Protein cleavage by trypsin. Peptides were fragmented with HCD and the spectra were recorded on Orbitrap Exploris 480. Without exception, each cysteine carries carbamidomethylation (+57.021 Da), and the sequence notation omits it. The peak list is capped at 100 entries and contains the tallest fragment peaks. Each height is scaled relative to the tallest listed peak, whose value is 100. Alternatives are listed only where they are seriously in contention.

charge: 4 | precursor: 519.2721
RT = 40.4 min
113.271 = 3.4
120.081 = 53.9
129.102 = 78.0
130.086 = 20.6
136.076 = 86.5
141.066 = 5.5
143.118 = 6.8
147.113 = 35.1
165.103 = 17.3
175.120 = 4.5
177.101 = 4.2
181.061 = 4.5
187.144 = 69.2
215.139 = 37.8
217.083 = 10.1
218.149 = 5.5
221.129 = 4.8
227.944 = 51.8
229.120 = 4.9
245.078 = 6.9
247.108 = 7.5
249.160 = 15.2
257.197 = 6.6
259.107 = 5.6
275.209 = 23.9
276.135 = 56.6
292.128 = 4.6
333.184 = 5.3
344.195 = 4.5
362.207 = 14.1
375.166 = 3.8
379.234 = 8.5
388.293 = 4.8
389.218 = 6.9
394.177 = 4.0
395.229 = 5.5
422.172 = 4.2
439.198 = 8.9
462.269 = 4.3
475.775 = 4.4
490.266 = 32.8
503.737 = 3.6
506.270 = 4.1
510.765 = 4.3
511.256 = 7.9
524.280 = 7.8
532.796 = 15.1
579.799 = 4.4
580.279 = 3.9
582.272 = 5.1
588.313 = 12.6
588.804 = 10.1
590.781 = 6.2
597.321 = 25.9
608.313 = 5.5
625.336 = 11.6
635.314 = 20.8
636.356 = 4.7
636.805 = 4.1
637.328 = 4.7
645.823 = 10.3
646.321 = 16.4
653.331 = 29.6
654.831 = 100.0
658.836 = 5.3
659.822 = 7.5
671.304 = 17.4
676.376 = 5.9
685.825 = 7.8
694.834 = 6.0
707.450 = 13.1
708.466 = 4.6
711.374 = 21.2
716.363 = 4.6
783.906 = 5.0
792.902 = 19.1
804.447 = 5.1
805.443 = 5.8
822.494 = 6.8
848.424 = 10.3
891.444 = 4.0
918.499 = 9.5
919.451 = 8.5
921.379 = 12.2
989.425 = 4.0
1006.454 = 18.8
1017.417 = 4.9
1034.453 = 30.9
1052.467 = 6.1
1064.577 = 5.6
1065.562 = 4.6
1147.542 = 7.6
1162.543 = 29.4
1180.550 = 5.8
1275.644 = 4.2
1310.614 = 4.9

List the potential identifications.
1. TLFQYIDENQDRYIKK [near certain, 99%]

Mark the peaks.
120.081,Imm-F
129.102,y1-18
130.086,y1-17
136.076,Imm-Y
147.113,y1
187.144,a2
215.139,b2
217.083,internal DE-28
229.120,internal ID
245.078,internal DE
257.197,y2-18
275.209,y2
276.135,internal FQ
292.128,internal QY
344.195,b3-18
362.207,b3
388.293,y3
389.218,internal LFQ
439.198,internal FQY
462.269,a4
475.775,y7^2+
490.266,b4
524.280,y8-17^2+
532.796,y8^2+
588.313,y9-18^2+
588.804,y9-17^2+
597.321,y9^2+
625.336,a5
635.314,b5-18
645.823,y10-18^2+
646.321,y10-17^2+
653.331,b5
654.831,y10^2+
707.450,y5
711.374,y11^2+
783.906,y12-18^2+
792.902,y12^2+
822.494,y6
848.424,y13-17^2+
1064.577,y8